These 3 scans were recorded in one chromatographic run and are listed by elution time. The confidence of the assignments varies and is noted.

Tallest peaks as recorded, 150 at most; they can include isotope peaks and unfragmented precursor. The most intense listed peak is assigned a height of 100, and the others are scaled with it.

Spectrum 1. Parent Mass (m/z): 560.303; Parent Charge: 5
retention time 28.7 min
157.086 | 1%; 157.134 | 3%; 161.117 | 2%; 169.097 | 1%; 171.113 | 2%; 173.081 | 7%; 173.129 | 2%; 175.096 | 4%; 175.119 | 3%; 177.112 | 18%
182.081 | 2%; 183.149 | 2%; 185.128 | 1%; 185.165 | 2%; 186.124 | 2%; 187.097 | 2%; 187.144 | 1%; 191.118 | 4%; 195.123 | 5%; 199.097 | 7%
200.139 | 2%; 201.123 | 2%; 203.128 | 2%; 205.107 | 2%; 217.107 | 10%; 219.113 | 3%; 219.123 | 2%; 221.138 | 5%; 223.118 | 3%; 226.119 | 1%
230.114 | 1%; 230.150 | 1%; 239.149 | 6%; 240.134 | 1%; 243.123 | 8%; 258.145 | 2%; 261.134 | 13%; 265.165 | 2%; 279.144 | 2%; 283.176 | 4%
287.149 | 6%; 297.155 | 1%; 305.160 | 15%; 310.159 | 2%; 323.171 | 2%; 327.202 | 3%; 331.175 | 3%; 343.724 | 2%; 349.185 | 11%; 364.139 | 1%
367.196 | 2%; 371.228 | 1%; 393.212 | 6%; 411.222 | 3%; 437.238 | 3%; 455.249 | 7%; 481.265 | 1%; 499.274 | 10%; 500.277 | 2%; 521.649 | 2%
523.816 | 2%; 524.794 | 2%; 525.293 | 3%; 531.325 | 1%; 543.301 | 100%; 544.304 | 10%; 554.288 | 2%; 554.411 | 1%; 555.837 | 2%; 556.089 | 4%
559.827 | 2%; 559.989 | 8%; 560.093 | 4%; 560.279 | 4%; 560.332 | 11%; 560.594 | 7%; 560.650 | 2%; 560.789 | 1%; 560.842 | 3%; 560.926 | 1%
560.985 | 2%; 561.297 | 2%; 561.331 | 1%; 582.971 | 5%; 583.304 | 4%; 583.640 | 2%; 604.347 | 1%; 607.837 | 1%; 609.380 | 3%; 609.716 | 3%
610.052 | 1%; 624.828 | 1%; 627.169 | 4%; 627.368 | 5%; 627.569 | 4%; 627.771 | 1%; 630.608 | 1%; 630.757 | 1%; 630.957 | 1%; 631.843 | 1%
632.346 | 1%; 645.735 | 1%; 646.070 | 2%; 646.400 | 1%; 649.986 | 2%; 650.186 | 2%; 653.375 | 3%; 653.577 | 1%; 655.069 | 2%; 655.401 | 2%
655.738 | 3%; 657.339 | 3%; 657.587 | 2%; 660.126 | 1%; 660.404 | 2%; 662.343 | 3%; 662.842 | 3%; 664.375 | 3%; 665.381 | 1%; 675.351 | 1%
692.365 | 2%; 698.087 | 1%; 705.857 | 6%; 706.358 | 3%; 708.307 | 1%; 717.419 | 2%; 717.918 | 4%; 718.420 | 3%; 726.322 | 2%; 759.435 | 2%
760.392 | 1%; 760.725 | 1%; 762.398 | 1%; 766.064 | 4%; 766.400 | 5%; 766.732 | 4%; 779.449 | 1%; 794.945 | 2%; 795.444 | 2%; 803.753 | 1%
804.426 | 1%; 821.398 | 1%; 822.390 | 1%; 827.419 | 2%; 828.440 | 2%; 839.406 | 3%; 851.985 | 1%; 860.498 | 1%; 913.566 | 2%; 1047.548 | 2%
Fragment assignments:
- y1+ +R, 175.119
- y5+, 531.325
- y7+ +EV, 759.435
- y11++, 631.843
- y15++, 794.945
- y22+++, 766.064
- y23+++ +I, 803.753
- b2+ +AF, 219.113
- a2+, 191.118
- y11++ iso1, 632.346
- y22+++ iso1, 766.400
- y22+++ iso2, 766.732
- y15++ iso1, 795.444
Rank 1: AFVAIGDNNGHIGLGVKC[Carbamidomethyl]SKEVATAIR (prob. 0.60)

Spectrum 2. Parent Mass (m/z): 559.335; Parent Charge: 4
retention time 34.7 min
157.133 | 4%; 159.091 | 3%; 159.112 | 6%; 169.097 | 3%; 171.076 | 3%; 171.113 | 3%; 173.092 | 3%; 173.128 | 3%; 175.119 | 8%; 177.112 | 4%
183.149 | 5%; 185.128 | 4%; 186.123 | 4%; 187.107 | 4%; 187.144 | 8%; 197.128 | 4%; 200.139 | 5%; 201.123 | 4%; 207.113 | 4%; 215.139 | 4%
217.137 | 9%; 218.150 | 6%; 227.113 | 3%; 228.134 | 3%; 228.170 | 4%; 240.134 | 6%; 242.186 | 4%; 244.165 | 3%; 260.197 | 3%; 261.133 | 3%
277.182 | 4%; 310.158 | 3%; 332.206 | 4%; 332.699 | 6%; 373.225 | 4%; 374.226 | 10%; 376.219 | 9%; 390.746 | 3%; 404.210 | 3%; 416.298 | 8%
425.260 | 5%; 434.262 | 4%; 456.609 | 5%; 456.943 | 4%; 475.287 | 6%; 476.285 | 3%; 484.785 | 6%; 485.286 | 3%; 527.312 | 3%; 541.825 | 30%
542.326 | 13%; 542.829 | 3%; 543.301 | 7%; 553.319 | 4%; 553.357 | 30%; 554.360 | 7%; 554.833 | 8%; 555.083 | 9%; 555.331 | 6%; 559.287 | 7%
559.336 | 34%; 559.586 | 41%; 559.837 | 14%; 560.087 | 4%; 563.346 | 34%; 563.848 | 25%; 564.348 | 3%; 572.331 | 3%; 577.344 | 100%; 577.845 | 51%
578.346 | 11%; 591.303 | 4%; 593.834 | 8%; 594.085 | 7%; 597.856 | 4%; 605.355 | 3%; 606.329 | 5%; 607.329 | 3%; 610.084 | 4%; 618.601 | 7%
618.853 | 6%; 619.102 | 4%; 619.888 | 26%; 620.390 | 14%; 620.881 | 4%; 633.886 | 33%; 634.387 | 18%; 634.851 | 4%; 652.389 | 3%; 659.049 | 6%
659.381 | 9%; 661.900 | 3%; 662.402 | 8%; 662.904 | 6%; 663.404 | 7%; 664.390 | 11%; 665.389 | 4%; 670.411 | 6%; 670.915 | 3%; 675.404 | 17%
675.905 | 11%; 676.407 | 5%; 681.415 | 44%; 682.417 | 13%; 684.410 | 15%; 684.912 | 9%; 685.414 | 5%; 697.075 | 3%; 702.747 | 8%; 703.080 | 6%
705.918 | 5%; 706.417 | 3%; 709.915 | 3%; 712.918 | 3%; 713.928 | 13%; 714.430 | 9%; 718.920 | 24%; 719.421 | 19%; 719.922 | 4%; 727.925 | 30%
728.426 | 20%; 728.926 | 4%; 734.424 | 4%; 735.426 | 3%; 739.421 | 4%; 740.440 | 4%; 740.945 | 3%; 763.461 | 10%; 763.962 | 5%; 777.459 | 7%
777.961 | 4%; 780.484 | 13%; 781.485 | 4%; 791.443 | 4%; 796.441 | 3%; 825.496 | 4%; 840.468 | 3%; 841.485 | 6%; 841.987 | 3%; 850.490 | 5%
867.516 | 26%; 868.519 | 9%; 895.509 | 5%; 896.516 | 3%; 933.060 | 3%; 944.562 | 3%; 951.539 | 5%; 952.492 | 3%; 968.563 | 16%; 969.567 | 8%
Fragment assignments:
- y2+ +LK, 260.197
- y3+ +R, 416.298
- y4+ +H, 553.357
- y4++, 277.182
- y5+ +Q, 681.415
- y6+ +V, 780.484
- y6++, 390.746
- y7+ +S, 867.516
- y7++, 434.262
- y8+ +T, 968.563
- y8++, 484.785
- y11++ +GAI, 605.355
- y12++ +L, 661.900
- b10++, 541.825
- b11++ +A, 577.344
- b12++ +I, 633.886
- b13++ +T, 684.410
- b13+++, 456.609
- b14++ +S, 727.925
- b15++ +V, 777.459
- b16++ +Q, 841.485
- b18+++ +HR, 659.049
- y2-H2O+, 242.186
- y3-NH3++, 200.139
- y5-NH3++, 332.699
- y6-NH3+, 763.461
- y7-NH3+, 850.490
- y7-H2O++, 425.260
- y8-NH3+, 951.539
- b2-NH3+, 227.113
- b7-NH3+, 796.441
- b8-NH3+, 895.509
- b13-H2O++, 675.404
- b14-H2O++, 718.920
- precursor-H2O++++, 554.833
- precursor-NH3++++, 555.083
- precursor++++, 559.336
- int(AI-CO), 157.133
- int(SV-CO), 159.112
- int(SV-H2O), 169.097
- int(LG), 171.113
- int(LS-CO), 173.128
- int(AI), 185.128
- int(SV), 187.107
- int(IT-CO), 187.144
- int(IT-H2O), 197.128
- int(LS), 201.123
- int(IT), 215.139
- int(VQ), 228.134
- b13+++ iso1, 456.943
- y8++ iso1, 485.286
- b10++ iso1, 542.326
- b10++ iso2, 542.829
- y4+ iso1, 554.360
- precursor-NH3++++ iso1, 555.331
- precursor++++ iso1, 559.586
- precursor++++ iso2, 559.837
- precursor++++ iso3, 560.087
- b11++ iso1, 577.845
- b11++ iso2, 578.346
- b12++ iso1, 634.387
- b18+++ iso1, 659.381
- b13-H2O++ iso1, 675.905
- b13-H2O++ iso2, 676.407
- y5+ iso1, 682.417
- b13++ iso1, 684.912
- b13++ iso2, 685.414
- b14-H2O++ iso1, 719.421
- b14-H2O++ iso2, 719.922
- b14++ iso1, 728.426
- b14++ iso2, 728.926
- b15++ iso1, 777.961
- y6+ iso1, 781.485
- b16++ iso1, 841.987
- y7+ iso1, 868.519
- b8-NH3+ iso1, 896.516
- y8+ iso1, 969.567
Rank 1: SRVNRLSVLGAITSVQHRLK (prob. 0.99)
Backbone bonds with an ion: 11 of 19 | Protein: Eukaryotic peptide chain release factor subunit 1 (eRF1, Q9VPH7)

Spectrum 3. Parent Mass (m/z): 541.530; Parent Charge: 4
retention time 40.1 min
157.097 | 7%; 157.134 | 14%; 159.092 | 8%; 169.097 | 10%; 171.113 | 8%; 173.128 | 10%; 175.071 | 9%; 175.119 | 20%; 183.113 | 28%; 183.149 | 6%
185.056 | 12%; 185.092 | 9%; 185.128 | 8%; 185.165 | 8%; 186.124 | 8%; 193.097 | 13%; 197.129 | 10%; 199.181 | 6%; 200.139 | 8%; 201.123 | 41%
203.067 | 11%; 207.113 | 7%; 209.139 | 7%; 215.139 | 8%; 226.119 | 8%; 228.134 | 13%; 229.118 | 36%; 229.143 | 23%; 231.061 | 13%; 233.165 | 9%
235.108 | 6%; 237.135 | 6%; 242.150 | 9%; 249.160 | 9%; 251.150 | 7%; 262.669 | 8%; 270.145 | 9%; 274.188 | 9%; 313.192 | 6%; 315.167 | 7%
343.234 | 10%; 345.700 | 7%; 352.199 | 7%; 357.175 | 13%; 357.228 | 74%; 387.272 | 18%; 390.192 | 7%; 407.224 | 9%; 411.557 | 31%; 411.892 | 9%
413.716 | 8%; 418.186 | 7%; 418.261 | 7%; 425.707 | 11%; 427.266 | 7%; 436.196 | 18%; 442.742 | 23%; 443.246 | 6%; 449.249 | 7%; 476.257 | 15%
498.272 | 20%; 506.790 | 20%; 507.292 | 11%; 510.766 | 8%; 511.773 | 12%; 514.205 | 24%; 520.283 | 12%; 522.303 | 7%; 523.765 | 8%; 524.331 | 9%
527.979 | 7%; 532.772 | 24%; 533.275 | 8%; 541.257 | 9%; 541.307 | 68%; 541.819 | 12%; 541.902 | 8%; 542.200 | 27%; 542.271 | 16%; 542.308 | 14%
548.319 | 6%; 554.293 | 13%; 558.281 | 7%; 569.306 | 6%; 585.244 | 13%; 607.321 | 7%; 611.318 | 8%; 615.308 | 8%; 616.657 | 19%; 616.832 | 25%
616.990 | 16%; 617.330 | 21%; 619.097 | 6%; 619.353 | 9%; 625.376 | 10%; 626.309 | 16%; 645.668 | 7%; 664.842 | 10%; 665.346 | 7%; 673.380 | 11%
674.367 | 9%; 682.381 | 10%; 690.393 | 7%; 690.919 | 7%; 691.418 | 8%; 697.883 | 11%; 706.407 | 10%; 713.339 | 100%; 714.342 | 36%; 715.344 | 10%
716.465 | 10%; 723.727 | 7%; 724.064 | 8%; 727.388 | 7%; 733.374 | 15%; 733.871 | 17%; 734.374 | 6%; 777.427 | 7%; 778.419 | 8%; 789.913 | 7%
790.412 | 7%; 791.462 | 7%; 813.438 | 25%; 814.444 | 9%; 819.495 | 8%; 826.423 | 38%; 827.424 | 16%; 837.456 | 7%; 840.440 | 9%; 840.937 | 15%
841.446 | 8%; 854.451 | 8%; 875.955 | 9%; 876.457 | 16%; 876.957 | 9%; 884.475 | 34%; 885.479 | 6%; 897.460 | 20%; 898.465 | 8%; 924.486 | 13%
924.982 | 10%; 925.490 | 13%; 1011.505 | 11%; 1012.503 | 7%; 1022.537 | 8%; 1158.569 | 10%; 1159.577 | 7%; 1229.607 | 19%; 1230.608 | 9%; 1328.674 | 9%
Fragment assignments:
- y4+, 626.309
- y5+ +S, 713.339
- y5++, 357.175
- y6+ +L, 826.423
- y6++, 413.716
- y7+ +A, 897.460
- y8+ +N, 1011.505
- y9+ +F, 1158.569
- y10+ +A, 1229.607
- y10++, 615.308
- y11+ +V, 1328.674
- y11++, 664.842
- y12++ +H, 733.374
- y13++ +L, 789.913
- y14++ +T, 840.440
- y15++ +A, 875.955
- y16++ +P, 924.486
- y16+++, 616.657
- y17+++ +S, 645.668
- b2+ +LD, 229.118
- y3-NH3+, 449.249
- a2+, 201.123
- int(PAT), 270.145
- int(TLH), 352.199
- int(PATLHV), 619.353
- y16+++ iso1, 616.990
- y16+++ iso2, 617.330
- y11++ iso1, 665.346
- y5+ iso1, 714.342
- y5+ iso2, 715.344
- y12++ iso1, 733.871
- y12++ iso2, 734.374
- y13++ iso1, 790.412
- y6+ iso1, 827.424
- y14++ iso1, 840.937
- y14++ iso2, 841.446
- y15++ iso1, 876.457
- y15++ iso2, 876.957
- y7+ iso1, 898.465
- y16++ iso1, 924.982
- y16++ iso2, 925.490
- y8+ iso1, 1012.503
- y9+ iso1, 1159.577
- y10+ iso1, 1230.608
Rank 1: LDSPATLHVAFNALSC[Carbamidomethyl]YRK (prob. 0.99)
Backbone bonds with an ion: 14 of 18 | Protein: E1 ubiquitin-activating enzyme (Uba1, Q8T0L3)

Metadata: In terms of species, the sample is from Drosophila melanogaster. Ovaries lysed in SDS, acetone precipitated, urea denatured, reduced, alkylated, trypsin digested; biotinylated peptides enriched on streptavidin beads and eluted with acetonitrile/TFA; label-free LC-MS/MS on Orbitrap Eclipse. Conditions of this sample: material: ovary; genotype: transgenic Zucchini-TurboID; treatment: bait: Zucchini-TurboID; extract: streptavidin-enriched biotinylated peptides. Cleaved with trypsin. The spectra come from Orbitrap Eclipse, and fragmentation was by HCD.